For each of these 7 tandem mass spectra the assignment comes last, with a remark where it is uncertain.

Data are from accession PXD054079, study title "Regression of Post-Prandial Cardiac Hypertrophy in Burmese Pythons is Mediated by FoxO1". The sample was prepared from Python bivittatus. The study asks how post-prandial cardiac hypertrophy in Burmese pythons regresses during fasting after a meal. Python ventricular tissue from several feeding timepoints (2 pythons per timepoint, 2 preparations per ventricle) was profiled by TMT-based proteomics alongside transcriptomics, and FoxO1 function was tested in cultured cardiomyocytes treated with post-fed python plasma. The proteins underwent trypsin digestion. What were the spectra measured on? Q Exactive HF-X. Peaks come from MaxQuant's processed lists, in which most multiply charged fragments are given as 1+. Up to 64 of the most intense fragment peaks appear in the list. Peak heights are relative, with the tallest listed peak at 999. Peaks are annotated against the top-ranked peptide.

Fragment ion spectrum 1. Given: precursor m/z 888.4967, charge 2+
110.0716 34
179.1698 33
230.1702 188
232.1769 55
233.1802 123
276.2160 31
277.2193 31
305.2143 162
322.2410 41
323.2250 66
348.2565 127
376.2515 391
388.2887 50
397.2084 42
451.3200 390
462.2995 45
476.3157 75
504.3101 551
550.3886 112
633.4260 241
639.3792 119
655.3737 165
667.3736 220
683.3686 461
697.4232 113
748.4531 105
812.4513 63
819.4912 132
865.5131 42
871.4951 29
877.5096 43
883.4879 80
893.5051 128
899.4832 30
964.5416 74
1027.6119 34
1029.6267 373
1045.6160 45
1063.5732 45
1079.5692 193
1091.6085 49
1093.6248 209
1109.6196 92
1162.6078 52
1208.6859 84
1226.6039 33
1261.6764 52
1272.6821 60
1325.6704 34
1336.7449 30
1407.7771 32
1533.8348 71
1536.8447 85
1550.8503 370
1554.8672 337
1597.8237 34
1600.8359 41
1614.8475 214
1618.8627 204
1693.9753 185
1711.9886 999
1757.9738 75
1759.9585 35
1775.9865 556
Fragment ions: y1 at 451.3200, y2 at 550.3886, y3 at 697.4232, y4 at 812.4513, y5 at 883.4879, y7 at 1109.6196, y8 at 1272.6821, b1 at 376.2515, b2 at 504.3101, b3 at 667.3736, b5 at 893.5051, b6 at 964.5416, b7 at 1079.5692, b8 at 1226.6039, b9 at 1325.6704, y3-CH4SO at 633.4260, y4-CH4SO at 748.4531, y5-CH4SO at 819.4912, y7-CH4SO at 1045.6160, y7-H2O at 1091.6085, y8-CH4SO at 1208.6859, y9-CH4SO at 1336.7449, b8-CH4SO at 1162.6078, b9-CH4SO at 1261.6764, a1 at 348.2565, a2 at 476.3157, a3 at 639.3792, a5 at 865.5131, precursor at 1775.9865, whole tag at 305.2143
Best candidate: [+304.2071]-AQYP[+15.9949]IADM[+15.9949]VK[+304.2071] (likely)

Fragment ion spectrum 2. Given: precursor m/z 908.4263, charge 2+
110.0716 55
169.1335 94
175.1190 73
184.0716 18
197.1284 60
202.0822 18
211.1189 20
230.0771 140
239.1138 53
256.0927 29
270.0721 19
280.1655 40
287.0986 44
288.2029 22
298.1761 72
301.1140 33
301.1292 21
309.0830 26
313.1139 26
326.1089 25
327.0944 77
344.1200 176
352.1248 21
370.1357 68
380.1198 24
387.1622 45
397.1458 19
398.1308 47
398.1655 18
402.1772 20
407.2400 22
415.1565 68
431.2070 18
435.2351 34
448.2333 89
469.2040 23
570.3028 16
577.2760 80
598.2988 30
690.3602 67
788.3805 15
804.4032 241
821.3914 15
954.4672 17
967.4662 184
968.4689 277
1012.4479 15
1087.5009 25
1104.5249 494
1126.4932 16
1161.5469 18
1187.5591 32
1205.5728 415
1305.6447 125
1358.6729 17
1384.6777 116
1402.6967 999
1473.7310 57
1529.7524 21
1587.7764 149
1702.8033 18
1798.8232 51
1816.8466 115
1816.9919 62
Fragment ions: y1 at 175.1190, y2 at 288.2029, y3 at 448.2333, y4 at 577.2760, y5 at 690.3602, y6 at 804.4032, y7 at 967.4662, y8 at 1104.5249, y9 at 1205.5728, y13 at 1529.7524, b2 at 230.0771, b3 at 287.0986, b4 at 344.1200, b5 at 415.1565, b10 at 1012.4479, b11 at 1126.4932, y3-NH3 at 431.2070, y8-NH3 at 1087.5009, y9-H2O at 1187.5591, y11-NH3 at 1384.6777, b3-NH3 at 270.0721, b4-H2O at 326.1089, b4-NH3 at 327.0944, b5-H2O at 397.1458, b5-NH3 at 398.1308, a2 at 202.0822, a5 at 387.1622, internal-PV-CO at 169.1335, internal-PV at 197.1284, internal-TH-CO at 211.1189, internal-TH at 239.1138, internal-PVT-H2O at 280.1655, internal-PVT at 298.1761, internal-DGGA at 301.1140, internal-HY at 301.1292, internal-THY at 402.1772, internal-PVTH at 435.2351, internal-PVTHY at 598.2988, imm H at 110.0716
Best candidate: NDGGAPVTHYNIEC[+57.0215]LR (near certain)

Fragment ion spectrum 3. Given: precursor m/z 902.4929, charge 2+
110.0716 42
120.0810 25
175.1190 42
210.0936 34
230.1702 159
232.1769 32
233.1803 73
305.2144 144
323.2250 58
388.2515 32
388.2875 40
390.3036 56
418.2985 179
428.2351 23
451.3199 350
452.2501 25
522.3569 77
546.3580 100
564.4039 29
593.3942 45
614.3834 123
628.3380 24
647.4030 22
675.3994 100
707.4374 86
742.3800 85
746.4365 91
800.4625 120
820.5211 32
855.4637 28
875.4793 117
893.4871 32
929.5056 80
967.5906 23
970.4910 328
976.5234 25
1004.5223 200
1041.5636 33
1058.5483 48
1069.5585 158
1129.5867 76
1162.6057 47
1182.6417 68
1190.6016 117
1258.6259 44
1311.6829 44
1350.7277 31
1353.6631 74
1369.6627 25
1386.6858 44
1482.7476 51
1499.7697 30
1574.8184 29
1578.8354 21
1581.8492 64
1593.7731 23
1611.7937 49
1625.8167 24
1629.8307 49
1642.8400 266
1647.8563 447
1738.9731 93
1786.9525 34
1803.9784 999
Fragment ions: y1 at 451.3199, y2 at 614.3834, y3 at 800.4625, y4 at 929.5056, y5 at 1058.5483, y6 at 1129.5867, y7 at 1258.6259, y8 at 1386.6858, b1 at 418.2985, b2 at 546.3580, b3 at 675.3994, b4 at 746.4365, b5 at 875.4793, b6 at 1004.5223, b7 at 1190.6016, b8 at 1353.6631, y8-NH3 at 1369.6627, a1 at 390.3036, a3 at 647.4030, a6 at 976.5234, a7 at 1162.6057, precursor-H2O^2+ at 893.4871, precursor at 1803.9784, whole tag at 305.2144
Best candidate: [+304.2071]-LQEAEEWYK[+304.2071] (near certain)

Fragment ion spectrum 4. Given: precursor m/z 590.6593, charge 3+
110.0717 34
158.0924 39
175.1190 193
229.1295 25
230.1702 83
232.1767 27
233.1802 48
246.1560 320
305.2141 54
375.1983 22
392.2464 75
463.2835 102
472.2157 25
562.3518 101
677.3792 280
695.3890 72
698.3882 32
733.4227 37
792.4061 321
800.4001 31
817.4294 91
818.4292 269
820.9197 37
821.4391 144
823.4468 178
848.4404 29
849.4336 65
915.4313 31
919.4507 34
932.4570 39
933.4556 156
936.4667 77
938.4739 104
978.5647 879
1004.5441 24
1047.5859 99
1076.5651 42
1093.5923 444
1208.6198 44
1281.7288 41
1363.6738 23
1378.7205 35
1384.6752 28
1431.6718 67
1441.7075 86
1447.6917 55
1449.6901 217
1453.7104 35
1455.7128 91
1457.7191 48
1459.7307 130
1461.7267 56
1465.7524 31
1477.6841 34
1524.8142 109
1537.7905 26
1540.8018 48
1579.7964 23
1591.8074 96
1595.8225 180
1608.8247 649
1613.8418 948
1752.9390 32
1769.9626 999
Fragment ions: y1 at 175.1190, y2 at 246.1560, y3 at 375.1983, y6 at 978.5647, y7 at 1093.5923, y8 at 1208.6198, y10 at 1378.7205, b1 at 392.2464, b2 at 463.2835, b3 at 562.3518, b4 at 677.3792, b5 at 792.4061, b6 at 849.4336, b7 at 1281.7288, b8^2+ at 698.3882, b9 at 1524.8142, y1-NH3 at 158.0924, y2-NH3 at 229.1295, y4-NH3 at 472.2157, y7-NH3 at 1076.5651, precursor at 1769.9626, whole tag at 305.2141
Best candidate: [+304.2071]-SAVDN[+0.9840]GK[+304.2071]NEAR (near certain)

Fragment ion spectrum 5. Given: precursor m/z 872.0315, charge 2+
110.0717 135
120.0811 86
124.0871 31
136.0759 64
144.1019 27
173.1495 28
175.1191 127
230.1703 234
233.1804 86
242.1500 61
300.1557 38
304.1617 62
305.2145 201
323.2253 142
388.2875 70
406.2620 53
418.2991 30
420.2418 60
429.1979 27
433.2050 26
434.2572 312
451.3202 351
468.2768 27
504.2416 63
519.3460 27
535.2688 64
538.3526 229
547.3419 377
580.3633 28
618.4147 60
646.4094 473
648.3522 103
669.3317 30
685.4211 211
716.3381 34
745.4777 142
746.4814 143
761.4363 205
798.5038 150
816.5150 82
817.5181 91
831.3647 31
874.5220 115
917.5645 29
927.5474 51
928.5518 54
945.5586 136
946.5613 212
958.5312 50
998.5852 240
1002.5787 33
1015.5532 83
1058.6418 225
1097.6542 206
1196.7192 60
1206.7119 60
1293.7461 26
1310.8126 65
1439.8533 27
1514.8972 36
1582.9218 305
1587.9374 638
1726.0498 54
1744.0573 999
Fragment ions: y1 at 451.3202, y2 at 538.3526, y3 at 685.4211, y4 at 798.5038, y5 at 927.5474, y6 at 998.5852, y7 at 1097.6542, y8 at 1196.7192, b1 at 434.2572, b2 at 547.3419, b3 at 646.4094, b4 at 745.4777, b5 at 816.5150, b6 at 945.5586, b7 at 1058.6418, a1 at 406.2620, a2 at 519.3460, a3 at 618.4147, a6 at 917.5645, internal-VAE at 300.1557, imm F at 120.0811, whole tag at 305.2145, y5 13C at 928.5518
Best candidate: [+304.2071]-ELVVAELFSK[+304.2071] (near certain)

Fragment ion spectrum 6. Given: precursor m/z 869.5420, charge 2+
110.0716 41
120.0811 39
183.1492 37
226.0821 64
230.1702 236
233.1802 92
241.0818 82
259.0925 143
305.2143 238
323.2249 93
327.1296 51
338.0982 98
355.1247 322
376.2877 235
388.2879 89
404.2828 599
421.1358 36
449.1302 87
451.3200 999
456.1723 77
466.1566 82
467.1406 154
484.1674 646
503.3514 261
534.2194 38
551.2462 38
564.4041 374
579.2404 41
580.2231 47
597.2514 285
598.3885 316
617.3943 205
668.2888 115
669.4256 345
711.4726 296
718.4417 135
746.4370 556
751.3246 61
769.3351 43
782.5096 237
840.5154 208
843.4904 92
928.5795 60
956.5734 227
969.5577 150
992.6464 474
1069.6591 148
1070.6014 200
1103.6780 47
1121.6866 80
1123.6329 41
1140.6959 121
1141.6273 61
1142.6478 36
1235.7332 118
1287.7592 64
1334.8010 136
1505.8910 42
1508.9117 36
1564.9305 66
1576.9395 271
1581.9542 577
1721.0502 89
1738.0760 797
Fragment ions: y1 at 451.3200, y2 at 598.3885, y3 at 669.4256, y4 at 782.5096, y6 at 992.6464, y7 at 1121.6866, y8 at 1235.7332, y9 at 1334.8010, b1 at 404.2828, b2 at 503.3514, b3 at 617.3943, b4 at 746.4370, b5 at 843.4904, b6 at 956.5734, b7 at 1069.6591, b8 at 1140.6959, b9 at 1287.7592, y7-H2O at 1103.6780, a1 at 376.2877, a4 at 718.4417, a6 at 928.5795, precursor at 1738.0760, imm F at 120.0811, whole tag at 305.2143
Best candidate: [+304.2071]-VVNEPILAFK[+304.2071] (near certain)

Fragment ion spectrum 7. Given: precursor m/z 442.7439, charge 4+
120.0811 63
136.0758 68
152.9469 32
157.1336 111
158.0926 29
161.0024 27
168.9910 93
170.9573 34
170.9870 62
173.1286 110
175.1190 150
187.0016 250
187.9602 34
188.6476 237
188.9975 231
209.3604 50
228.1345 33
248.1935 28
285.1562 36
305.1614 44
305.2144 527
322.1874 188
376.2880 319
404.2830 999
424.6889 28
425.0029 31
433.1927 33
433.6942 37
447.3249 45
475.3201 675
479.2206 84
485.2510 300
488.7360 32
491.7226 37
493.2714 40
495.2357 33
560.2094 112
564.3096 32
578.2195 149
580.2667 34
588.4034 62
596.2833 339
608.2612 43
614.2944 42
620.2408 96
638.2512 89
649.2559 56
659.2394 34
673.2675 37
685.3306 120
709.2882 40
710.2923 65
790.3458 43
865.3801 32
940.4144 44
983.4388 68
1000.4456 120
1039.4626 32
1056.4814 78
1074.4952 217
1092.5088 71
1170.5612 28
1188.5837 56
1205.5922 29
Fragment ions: y1 at 175.1190, y2 at 322.1874, y3 at 485.2510, y4 at 638.2512, y5 at 709.2882, b1 at 404.2830, b2 at 475.3201, b3 at 588.4034, y1-NH3 at 158.0926, y2-NH3 at 305.1614, y4-H2O at 620.2408, y6-H2O at 790.3458, a1 at 376.2880, a2 at 447.3249, imm F at 120.0811, imm Y at 136.0758, whole tag at 305.2144
Best candidate: [+304.2071]-VALTGLTVAEYFR with an aluminium ion in place of three protons (+23.958 Da) (unlocalised) (very likely)